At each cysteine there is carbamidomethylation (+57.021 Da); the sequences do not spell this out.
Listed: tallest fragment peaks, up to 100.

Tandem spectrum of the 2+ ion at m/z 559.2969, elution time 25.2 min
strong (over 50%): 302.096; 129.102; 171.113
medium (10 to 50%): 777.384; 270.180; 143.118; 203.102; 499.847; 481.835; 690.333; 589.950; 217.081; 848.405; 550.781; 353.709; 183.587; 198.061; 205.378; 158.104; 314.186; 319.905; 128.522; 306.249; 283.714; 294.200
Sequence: AVVASSAAEANK
Estimated confidence: fairly confident, 90%
Could also be: none
Modified residues: none | Precursor error: +1.6 ppm | Intensity explained: 40% | Cleavages seen: 4 of 11 | Source protein: Pyruvate kinase (BSQ49_06445, A0A3Q8CXL4) | Taxon: Liquorilactobacillus hordei | Observed mass: 1116.579 Da
Peaks accounted for: 129.102: y1-H2O; 171.113: b2; 777.384: y8; 270.180: b3; 143.118: a2; 690.333: y7; 848.405: y9; 550.781: precursor-NH3 2+

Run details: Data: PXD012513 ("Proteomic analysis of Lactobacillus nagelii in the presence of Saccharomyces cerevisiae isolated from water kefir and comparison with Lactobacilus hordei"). Experimental condition: organism: Liquorilactobacillus hordei; strain: TMW 1.1822; material: whole culture cells; treatment: none (single culture); time: 10 hour; medium: water kefir medium. The proteins had been digested by trypsin. Fragment spectra were generated by HCD and measured on Q Exactive HF.